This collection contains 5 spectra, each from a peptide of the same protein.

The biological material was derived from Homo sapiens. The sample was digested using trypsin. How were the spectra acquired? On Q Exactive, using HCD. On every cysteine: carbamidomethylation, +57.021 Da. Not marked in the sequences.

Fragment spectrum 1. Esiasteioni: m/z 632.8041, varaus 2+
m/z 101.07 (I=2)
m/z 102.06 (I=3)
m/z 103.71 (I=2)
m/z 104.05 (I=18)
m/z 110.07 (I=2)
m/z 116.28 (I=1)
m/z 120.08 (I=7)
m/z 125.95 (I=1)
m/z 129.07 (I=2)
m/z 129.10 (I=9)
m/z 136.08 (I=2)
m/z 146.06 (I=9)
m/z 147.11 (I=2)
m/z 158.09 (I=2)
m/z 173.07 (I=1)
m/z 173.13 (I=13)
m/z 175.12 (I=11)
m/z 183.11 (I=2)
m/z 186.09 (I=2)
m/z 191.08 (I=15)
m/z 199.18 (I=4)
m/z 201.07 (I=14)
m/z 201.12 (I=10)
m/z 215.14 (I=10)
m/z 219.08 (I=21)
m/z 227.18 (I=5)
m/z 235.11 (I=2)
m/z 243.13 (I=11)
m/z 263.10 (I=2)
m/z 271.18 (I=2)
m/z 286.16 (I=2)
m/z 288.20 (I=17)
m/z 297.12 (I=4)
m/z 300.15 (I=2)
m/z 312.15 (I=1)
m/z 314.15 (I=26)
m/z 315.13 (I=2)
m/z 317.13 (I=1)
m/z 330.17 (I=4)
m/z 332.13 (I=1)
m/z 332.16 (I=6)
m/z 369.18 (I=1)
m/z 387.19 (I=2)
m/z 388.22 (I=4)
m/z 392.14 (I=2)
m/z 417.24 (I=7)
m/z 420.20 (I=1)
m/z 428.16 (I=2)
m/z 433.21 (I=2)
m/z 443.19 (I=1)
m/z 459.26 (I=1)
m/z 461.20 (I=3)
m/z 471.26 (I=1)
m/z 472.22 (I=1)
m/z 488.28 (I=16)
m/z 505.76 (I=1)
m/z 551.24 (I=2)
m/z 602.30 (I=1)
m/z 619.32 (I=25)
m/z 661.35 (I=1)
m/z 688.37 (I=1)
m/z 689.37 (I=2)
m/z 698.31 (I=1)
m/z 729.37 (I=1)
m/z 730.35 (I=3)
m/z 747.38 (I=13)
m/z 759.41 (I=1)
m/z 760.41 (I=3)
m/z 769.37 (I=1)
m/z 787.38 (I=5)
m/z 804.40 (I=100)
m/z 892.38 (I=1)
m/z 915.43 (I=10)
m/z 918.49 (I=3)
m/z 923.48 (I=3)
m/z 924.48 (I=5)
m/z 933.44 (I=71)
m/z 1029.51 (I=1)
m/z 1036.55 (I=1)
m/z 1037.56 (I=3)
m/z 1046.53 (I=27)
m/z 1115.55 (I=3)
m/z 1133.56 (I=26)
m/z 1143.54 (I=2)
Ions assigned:
m/z 175.12: y1
m/z 288.20: y2
m/z 417.24: y3
m/z 488.28: y4
m/z 619.32: y5
m/z 747.38: y6
m/z 804.40: y7
m/z 933.44: y8
m/z 1046.53: y9
m/z 1133.56: y10
m/z 219.08: b2
m/z 332.16: b3
m/z 461.20: b4
m/z 158.09: y1-NH3
m/z 271.18: y2-NH3
m/z 471.26: y4-NH3
m/z 602.30: y5-NH3
m/z 729.37: y6-H2O
m/z 730.35: y6-NH3
m/z 787.38: y7-NH3
m/z 915.43: y8-H2O
m/z 1115.55: y10-H2O
m/z 201.07: b2-H2O
m/z 314.15: b3-H2O
m/z 443.19: b4-H2O
m/z 191.08: a2
m/z 433.21: a4
m/z 173.13: int. SL-CO
m/z 183.11: int. SL-H2O
m/z 186.09: int. GQ
m/z 201.12: int. SL
m/z 215.14: int. LE-CO
m/z 243.13: int. LE
m/z 297.12: int. EGQ-H2O
m/z 300.15: int. LEG
m/z 312.15: int. SLE-H2O
m/z 315.13: int. EGQ
m/z 317.13: int. GQM
m/z 330.17: int. SLE
m/z 332.13: int. MAE
m/z 387.19: int. SLEG
m/z 101.07: imm. Q
m/z 102.06: imm. E
m/z 104.05: imm. M
What it could be:
#1 MSLEGQMAELR 0.99

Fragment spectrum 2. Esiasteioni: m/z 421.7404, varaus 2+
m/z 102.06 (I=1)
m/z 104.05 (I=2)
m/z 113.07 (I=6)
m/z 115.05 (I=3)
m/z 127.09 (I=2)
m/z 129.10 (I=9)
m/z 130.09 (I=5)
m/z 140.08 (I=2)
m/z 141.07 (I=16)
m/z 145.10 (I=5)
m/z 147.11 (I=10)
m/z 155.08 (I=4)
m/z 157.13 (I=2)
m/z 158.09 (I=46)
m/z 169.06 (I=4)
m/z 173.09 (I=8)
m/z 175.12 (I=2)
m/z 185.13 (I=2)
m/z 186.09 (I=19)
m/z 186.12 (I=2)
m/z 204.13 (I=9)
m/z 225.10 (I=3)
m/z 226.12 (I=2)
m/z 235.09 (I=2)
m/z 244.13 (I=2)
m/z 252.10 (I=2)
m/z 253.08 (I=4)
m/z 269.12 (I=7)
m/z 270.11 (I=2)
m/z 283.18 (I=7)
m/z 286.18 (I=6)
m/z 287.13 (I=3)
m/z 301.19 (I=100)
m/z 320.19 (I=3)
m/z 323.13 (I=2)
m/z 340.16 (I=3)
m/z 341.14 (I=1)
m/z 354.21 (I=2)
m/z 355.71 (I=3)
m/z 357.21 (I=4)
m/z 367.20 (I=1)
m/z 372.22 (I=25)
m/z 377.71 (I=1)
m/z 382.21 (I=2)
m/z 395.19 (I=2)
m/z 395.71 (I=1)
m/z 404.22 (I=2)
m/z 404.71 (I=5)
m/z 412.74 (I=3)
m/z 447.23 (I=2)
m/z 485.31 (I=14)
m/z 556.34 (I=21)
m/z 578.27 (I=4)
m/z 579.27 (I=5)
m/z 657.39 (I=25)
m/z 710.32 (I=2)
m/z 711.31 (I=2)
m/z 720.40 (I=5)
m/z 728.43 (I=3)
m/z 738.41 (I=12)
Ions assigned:
m/z 147.11: y1
m/z 204.13: y2
m/z 301.19: y3
m/z 372.22: y4
m/z 485.31: y5
m/z 556.34: y6
m/z 657.39: y7
m/z 728.43: y8
m/z 186.09: b2
m/z 287.13: b3
m/z 129.10: y1-H2O
m/z 130.09: y1-NH3
m/z 186.12: y2-H2O
m/z 283.18: y3-H2O
m/z 354.21: y4-H2O
m/z 320.19: y7-H2O++
m/z 355.71: y8-H2O++
m/z 169.06: b2-NH3
m/z 269.12: b3-H2O
m/z 270.11: b3-NH3
m/z 340.16: b4-H2O
m/z 341.14: b4-NH3
m/z 158.09: a2
m/z 412.74: precursor-H2O++
m/z 127.09: int. PG-CO
m/z 145.10: int. AT-CO
m/z 155.08: int. PG
m/z 157.13: int. AL-CO
m/z 173.09: int. AT
m/z 185.13: int. AL
m/z 226.12: int. APG
m/z 244.13: int. ATA
m/z 286.18: int. TAL
m/z 357.21: int. ATAL
What it could be:
#1 NATALAPGK 0.99

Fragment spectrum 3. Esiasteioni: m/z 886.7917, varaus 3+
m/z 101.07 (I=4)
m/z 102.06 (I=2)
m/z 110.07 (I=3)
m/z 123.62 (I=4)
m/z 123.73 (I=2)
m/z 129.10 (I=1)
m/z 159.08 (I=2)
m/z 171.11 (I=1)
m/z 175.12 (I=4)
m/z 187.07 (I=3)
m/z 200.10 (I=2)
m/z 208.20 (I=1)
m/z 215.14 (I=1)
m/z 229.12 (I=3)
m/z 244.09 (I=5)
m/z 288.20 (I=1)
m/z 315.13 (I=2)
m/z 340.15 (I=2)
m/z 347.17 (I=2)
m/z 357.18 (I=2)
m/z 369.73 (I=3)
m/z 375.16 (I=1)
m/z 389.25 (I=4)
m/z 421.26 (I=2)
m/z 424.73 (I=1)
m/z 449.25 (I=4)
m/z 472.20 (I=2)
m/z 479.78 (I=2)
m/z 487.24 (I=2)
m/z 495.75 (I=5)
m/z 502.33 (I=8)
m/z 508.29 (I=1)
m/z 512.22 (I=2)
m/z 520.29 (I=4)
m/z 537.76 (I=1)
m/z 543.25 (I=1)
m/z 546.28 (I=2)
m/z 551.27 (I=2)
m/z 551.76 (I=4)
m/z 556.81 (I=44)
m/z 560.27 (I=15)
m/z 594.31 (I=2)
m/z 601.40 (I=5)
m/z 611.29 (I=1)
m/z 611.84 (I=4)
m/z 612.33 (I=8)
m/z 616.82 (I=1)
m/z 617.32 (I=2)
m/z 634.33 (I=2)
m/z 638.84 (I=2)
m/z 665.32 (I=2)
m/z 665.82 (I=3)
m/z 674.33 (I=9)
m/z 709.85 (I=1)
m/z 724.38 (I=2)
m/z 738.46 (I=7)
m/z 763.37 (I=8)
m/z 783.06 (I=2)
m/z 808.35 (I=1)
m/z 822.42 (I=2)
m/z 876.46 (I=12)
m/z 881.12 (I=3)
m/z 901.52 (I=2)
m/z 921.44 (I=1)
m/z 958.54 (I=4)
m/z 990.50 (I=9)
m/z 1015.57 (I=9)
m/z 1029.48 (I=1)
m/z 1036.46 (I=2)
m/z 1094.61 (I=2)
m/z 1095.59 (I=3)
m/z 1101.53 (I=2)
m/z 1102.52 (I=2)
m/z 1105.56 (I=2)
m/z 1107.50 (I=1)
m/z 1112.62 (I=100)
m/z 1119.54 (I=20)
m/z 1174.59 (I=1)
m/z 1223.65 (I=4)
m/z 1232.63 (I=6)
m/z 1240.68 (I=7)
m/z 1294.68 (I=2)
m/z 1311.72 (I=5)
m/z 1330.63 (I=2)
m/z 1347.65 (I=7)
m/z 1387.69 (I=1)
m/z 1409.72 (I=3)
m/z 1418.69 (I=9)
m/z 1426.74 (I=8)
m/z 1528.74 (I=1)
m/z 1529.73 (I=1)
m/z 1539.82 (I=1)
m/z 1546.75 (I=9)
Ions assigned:
m/z 175.12: y1
m/z 288.20: y2
m/z 389.25: y3
m/z 502.33: y4
m/z 601.40: y5
m/z 738.46: y6
m/z 369.73: y6++
m/z 901.52: y7
m/z 958.54: y8
m/z 479.78: y8++
m/z 1015.57: y9
m/z 508.29: y9++
m/z 1112.62: y10
m/z 556.81: y10++
m/z 1240.68: y11
m/z 1311.72: y12
m/z 1426.74: y13
m/z 1539.82: y14
m/z 1105.56: y20++
m/z 783.06: y21+++
m/z 449.25: b4
m/z 520.29: b5
m/z 634.33: b6
m/z 763.37: b7
m/z 876.46: b8
m/z 990.50: b9
m/z 495.75: b9++
m/z 1119.54: b10
m/z 560.27: b10++
m/z 1232.63: b11
m/z 616.82: b11++
m/z 1347.65: b12
m/z 674.33: b12++
m/z 1418.69: b13
m/z 709.85: b13++
m/z 1546.75: b14
m/z 1029.48: b19++
m/z 1094.61: y10-H2O
m/z 1095.59: y10-NH3
m/z 1223.65: y11-NH3
m/z 611.84: y11-H2O++
m/z 612.33: y11-NH3++
m/z 1294.68: y12-NH3
m/z 1409.72: y13-NH3
m/z 487.24: b9-NH3++
m/z 1101.53: b10-H2O
m/z 1102.52: b10-NH3
m/z 551.27: b10-H2O++
m/z 551.76: b10-NH3++
m/z 1330.63: b12-NH3
m/z 665.32: b12-H2O++
m/z 665.82: b12-NH3++
m/z 1528.74: b14-H2O
m/z 1529.73: b14-NH3
m/z 171.11: a2
m/z 421.26: a4
m/z 881.12: precursor-NH3+++
m/z 159.08: int. DA-CO
m/z 187.07: int. DA
m/z 200.10: int. AQ
m/z 215.14: int. LT
m/z 229.12: int. ID
m/z 244.09: int. NE
m/z 315.13: int. ANE
m/z 357.18: int. NEL
m/z 375.16: int. PGGY
m/z 472.20: int. NEID
m/z 512.22: int. PGGYH
m/z 611.29: int. PGGYHV
m/z 101.07: imm. Q
m/z 102.06: imm. E
m/z 110.07: imm. H
m/z 617.32: b11++ 13C
What it could be:
#1 TPLHANELNEIDAQPGGYHVLTLR 0.99

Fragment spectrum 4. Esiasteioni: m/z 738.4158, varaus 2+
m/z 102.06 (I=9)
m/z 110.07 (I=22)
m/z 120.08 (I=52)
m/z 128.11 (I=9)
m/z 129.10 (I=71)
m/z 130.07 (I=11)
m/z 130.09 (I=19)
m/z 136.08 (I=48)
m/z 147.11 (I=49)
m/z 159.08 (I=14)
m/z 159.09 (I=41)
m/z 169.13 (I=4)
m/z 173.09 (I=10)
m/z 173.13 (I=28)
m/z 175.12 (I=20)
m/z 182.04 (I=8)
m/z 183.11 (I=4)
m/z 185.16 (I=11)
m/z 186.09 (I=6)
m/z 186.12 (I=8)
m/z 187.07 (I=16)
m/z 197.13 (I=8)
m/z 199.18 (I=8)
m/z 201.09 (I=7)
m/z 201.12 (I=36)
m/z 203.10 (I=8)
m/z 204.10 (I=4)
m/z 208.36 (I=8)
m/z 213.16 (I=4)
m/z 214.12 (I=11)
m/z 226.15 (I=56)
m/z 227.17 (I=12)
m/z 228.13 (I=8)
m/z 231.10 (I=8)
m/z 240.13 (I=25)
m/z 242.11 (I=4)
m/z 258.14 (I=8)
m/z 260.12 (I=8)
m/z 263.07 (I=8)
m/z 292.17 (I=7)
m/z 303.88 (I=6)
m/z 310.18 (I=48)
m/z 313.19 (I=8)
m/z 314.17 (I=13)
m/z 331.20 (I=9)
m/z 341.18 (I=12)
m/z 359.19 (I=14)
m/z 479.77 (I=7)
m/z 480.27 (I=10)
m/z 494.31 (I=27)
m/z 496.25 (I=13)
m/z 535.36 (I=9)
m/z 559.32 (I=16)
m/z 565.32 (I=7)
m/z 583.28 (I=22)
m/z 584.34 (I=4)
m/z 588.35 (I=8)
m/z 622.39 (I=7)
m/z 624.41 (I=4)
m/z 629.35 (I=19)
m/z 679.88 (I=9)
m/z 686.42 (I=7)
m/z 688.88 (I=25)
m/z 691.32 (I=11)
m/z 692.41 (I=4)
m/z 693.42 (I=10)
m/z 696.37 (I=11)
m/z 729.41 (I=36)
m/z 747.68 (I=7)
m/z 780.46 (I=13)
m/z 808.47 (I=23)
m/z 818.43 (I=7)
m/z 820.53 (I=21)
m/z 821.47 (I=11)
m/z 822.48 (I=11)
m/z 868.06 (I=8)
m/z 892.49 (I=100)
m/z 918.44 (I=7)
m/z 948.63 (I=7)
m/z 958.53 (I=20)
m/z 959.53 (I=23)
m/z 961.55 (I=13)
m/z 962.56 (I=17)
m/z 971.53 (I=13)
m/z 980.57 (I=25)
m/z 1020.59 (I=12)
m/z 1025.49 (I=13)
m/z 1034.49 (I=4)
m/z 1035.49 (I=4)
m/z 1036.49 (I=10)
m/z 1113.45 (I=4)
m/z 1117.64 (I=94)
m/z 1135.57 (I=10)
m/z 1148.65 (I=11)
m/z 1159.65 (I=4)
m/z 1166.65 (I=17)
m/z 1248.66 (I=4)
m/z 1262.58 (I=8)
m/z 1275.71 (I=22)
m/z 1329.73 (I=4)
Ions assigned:
m/z 147.11: y1
m/z 310.18: y2
m/z 496.25: y3
m/z 583.28: y4
m/z 696.37: y5
m/z 892.49: y7
m/z 1020.59: y8
m/z 1117.64: y9
m/z 559.32: y9++
m/z 1275.71: y11
m/z 688.88: y12++
m/z 201.12: b2
m/z 258.14: b3
m/z 359.19: b4
m/z 584.34: b6
m/z 780.46: b8
m/z 980.57: b10
m/z 1166.65: b11
m/z 129.10: y1-H2O
m/z 130.09: y1-NH3
m/z 292.17: y2-H2O
m/z 629.35: y11-H2O++
m/z 679.88: y12-H2O++
m/z 183.11: b2-H2O
m/z 240.13: b3-H2O
m/z 341.18: b4-H2O
m/z 962.56: b10-H2O
m/z 1148.65: b11-H2O
m/z 173.13: a2
m/z 331.20: a4
m/z 729.41: precursor-H2O++
m/z 159.08: int. TG
m/z 169.13: int. PV-CO
m/z 185.16: int. VI-CO
m/z 197.13: int. PV
m/z 213.16: int. VI
m/z 226.15: int. PK
m/z 242.11: int. TGT-H2O
m/z 260.12: int. TGT
m/z 535.36: int. PKPVI
m/z 622.39: int. PKPVIS
m/z 136.08: imm. Y
m/z 159.09: imm. W
What it could be:
#1 VTGTPKPVISWYK 0.99

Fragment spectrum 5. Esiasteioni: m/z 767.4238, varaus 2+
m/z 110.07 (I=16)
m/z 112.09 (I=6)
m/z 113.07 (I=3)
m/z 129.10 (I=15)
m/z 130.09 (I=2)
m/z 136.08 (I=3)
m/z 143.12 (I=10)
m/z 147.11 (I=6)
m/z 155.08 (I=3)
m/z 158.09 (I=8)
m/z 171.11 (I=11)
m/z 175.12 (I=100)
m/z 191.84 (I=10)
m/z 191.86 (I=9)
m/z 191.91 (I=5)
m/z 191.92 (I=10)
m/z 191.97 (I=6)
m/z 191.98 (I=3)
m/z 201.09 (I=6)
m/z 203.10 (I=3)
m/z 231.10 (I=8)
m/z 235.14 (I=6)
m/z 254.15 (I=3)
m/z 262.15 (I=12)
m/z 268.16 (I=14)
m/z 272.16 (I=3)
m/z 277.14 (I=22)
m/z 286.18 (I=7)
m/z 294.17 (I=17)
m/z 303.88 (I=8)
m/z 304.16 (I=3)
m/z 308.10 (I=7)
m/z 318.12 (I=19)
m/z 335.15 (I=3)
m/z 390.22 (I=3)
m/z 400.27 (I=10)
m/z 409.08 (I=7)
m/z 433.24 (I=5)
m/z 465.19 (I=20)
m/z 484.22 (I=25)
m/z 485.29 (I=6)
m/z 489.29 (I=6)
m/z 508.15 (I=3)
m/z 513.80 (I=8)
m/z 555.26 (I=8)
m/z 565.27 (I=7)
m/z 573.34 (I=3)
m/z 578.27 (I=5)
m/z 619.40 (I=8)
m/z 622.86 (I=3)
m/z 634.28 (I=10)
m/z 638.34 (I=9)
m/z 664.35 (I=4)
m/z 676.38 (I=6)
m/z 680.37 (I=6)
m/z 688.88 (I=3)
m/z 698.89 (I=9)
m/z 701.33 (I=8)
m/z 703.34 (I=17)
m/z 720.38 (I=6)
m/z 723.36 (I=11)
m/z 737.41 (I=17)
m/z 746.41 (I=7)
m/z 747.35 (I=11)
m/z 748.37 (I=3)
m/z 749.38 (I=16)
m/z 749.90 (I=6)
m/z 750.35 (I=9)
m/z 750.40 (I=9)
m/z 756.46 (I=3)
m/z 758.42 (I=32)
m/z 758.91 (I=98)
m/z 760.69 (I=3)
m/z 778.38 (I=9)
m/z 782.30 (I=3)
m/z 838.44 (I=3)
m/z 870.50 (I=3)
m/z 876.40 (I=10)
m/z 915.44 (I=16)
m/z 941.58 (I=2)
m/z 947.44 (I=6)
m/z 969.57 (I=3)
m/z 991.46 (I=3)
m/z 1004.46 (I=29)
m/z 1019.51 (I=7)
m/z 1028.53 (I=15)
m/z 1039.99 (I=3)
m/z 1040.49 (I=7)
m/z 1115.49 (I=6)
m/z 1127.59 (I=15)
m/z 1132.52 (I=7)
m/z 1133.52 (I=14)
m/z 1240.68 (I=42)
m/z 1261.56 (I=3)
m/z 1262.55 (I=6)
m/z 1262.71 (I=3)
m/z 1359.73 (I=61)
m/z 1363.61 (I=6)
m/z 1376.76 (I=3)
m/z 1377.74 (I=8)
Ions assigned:
m/z 175.12: y1
m/z 565.27: y5
m/z 664.35: y6
m/z 778.38: y7
m/z 915.44: y8
m/z 1028.53: y9
m/z 1127.59: y10
m/z 1240.68: y11
m/z 698.89: y12++
m/z 294.17: b2
m/z 619.40: b5
m/z 756.46: b6
m/z 870.50: b7
m/z 969.57: b8
m/z 485.29: b8++
m/z 513.80: b9++
m/z 622.86: b11++
m/z 1359.73: b12
m/z 680.37: b12++
m/z 158.09: y1-NH3
m/z 277.14: b2-NH3
m/z 390.22: b3-NH3
m/z 489.29: b4-NH3
m/z 941.58: a8
m/z 758.42: precursor-H2O++
m/z 758.91: precursor-NH3++
m/z 110.07: imm. H
m/z 112.09: imm. R-NH3
What it could be:
#1 HRLVLHNVGFADR 0.99

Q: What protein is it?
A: Obscurin (OBSCN, Q5VST9).